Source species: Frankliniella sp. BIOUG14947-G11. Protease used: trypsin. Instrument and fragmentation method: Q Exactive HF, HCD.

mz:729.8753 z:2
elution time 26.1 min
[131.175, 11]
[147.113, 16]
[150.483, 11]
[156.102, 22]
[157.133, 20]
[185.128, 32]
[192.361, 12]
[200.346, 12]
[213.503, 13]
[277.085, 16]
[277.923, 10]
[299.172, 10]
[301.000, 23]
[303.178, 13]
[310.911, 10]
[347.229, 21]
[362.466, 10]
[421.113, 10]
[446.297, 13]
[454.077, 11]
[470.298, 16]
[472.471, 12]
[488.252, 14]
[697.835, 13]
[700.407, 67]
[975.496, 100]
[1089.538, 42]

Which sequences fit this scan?
- ALGQNPTESDVK(+72.02)K - fairly confident

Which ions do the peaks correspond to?
147.113 is y1, 157.133 is a2, 185.128 is b2, 299.172 is int(LGQ), 347.229 is y2, 446.297 is y3, 488.252 is y8++, 975.496 is y8, 1089.538 is y9

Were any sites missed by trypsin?
No site was missed.